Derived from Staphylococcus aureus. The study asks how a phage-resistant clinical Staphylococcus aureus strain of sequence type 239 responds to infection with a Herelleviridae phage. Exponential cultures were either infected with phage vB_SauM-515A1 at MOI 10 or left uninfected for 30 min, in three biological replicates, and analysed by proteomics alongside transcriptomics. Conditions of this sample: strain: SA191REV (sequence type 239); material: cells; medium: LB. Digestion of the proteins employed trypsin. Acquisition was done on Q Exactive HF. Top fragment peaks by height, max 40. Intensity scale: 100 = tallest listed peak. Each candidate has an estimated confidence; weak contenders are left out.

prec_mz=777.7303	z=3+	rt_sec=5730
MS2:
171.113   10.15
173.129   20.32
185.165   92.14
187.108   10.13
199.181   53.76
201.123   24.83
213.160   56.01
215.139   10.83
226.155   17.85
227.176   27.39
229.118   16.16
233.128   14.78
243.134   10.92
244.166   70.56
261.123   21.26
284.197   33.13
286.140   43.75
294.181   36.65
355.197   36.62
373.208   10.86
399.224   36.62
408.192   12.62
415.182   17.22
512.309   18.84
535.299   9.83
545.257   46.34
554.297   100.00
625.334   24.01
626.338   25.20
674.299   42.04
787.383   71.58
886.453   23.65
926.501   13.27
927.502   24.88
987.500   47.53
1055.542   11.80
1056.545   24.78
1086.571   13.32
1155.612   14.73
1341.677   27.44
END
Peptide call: IIGIDLGTTNSC[Carbamidomethyl]VTVLEGDEPK (0.99)
Mods: carbamidomethylation on C12
Molecular formula: C99H167N25O37S
Bond coverage: 11 of 21
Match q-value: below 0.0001
Peak assignments: 787.383 -> y7 | 244.166 -> y2 | 199.181 -> a2 | 987.500 -> y9 | 545.257 -> y5 | 286.140 -> int. GID | 674.299 -> y6 | 355.197 -> y3-H2O | 284.197 -> b3 | 227.176 -> b2 | 201.123 -> int. VT | 886.453 -> y8 | 173.129 -> int. VT-CO | 512.309 -> b5 | 226.155 -> y2-H2O | 415.182 -> int. LEGD | 229.118 -> int. ID | 1086.571 -> y10 | 243.134 -> int. LE | 373.208 -> y3 | 215.139 -> int. LE-CO | 171.113 -> int. IG | 187.108 -> y3 2+
Looks chimeric with: IVADVESTLAPYFK/2 at m/z 776.92, with 213.160 -> b2 | 294.181 -> y2 | 399.224 -> b4 | 554.297 -> y4 | 625.334 -> y5 | 926.501 -> y8 | 1055.542 -> y9